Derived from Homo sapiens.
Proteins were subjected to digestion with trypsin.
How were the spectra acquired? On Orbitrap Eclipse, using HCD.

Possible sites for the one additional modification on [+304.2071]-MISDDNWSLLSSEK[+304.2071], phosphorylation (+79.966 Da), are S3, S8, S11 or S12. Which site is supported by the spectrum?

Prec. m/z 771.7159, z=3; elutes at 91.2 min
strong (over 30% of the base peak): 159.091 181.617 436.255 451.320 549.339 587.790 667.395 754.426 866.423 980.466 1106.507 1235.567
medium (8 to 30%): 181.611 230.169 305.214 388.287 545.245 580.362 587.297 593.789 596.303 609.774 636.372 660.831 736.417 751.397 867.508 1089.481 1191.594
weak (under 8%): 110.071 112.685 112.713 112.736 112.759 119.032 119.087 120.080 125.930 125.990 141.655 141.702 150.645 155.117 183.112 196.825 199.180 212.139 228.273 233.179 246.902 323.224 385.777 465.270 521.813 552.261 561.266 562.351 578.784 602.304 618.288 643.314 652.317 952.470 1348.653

y4 at 754.426 and y5 at 867.508 can be explained by S8 but not by S11. Ion evidence (y3 at 667.395, y4 at 754.426 and y5 at 867.508) fits S8, not S12. With the modification on S8 there is a fit to b4 at 751.397, b5 at 866.423 and b6 at 980.466; with it on S3 there is not. S8 bears the modification, and the peptide is [+304.2071]-MISDDNWS[+79.9663]LLSSEK[+304.2071].

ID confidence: 99%
Interpreted peaks:
159.09  W immonium
305.21  tag ion
436.26  b1
451.32  y1
549.34  b2
562.35  y2-H2O
580.36  y2
636.37  b3
667.40  y3
736.42  y4-H2O
751.40  b4
754.43  y4
866.42  b5
867.51  y5
952.47  a6
980.47  b6
1235.57  b8-H3PO4
1348.65  b9-H3PO4